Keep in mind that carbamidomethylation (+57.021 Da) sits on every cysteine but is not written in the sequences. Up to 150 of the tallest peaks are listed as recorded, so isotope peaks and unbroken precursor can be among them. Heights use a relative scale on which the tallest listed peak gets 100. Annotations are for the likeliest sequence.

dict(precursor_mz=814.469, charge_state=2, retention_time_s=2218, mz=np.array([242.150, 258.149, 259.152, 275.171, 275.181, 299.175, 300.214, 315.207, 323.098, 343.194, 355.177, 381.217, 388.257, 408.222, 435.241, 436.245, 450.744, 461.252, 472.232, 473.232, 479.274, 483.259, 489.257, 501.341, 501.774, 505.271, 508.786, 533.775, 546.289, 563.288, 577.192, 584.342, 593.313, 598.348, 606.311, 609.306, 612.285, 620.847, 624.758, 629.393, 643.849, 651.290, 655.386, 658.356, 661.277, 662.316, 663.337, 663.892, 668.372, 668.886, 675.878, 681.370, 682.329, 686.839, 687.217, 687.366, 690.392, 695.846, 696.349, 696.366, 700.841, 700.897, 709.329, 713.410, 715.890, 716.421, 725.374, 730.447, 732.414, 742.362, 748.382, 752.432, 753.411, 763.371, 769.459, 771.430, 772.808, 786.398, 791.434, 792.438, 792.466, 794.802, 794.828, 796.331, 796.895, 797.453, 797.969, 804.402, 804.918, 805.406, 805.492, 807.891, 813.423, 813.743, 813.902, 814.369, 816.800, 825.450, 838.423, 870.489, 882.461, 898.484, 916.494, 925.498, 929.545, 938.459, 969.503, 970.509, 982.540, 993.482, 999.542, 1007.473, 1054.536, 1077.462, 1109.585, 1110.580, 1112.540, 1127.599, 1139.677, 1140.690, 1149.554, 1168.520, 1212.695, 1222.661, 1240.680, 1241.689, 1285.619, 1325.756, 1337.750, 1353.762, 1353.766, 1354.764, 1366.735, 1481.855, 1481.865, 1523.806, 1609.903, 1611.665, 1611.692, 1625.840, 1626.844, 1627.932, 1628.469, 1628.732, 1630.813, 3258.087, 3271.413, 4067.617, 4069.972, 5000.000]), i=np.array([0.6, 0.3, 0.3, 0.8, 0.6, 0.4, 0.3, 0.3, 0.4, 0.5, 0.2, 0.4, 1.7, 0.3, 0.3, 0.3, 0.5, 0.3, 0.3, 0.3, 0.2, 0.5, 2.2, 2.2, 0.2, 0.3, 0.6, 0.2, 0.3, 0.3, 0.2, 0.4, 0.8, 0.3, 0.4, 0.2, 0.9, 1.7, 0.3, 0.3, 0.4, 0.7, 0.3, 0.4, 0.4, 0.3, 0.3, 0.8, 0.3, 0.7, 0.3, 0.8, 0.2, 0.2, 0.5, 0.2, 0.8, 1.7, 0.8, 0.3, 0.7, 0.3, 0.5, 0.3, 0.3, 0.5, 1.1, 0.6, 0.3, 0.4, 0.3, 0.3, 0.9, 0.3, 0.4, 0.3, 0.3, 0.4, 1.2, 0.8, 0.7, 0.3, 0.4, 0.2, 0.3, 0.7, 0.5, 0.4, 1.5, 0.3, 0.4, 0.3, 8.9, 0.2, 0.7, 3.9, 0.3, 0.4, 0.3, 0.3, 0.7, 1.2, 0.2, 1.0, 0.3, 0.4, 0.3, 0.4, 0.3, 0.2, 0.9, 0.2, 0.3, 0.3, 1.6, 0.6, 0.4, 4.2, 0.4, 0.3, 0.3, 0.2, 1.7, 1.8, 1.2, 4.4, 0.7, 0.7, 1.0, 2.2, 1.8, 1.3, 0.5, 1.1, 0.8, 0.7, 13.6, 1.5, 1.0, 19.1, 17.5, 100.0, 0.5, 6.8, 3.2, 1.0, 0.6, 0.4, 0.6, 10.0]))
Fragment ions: [(275.171, "y2"), (388.257, "y3"), (501.341, "y4"), (629.393, "y5"), (730.447, "y6"), (929.545, "y8"), (1139.677, "y10"), (489.257, "b4"), (898.484, "b8"), (999.542, "b9"), (1127.599, "b10"), (1240.680, "b11"), (620.847, "b11²⁺"), (1353.762, "b12"), (258.149, "y2-NH3"), (713.410, "y6-NH3"), (1481.855, "y13-H2O"), (472.232, "b4-NH3"), (752.432, "b7-H2O"), (753.411, "b7-NH3"), (1109.585, "b10-H2O"), (1222.661, "b11-H2O"), (668.372, "b12-H2O²⁺"), (732.414, "b13-H2O²⁺"), (1627.932, "prec"), (1110.580, "b10-H2O+i"), (1140.690, "y10+i"), (1354.764, "b12+i")]
Candidates:
#1 QFGRPLAQTQLIQK 0.90
Modifications: none
Theoretical neutral mass: 1626.9206 Da
Intensity explained: 47%
Backbone bonds with an ion: 7 of 13
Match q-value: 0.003
Precursor neutral mass: 1626.923 Da
Order not shown by the fragments: Q1-R4, P5-L6, A7-Q8, Q13-K14

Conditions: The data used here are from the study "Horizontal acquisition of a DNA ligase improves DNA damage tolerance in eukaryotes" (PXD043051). Sample organism: Adineta vaga. Sample conditions: material: whole animal soluble protein extract. Enzyme: trypsin. The measurements were made on timsTOF Pro.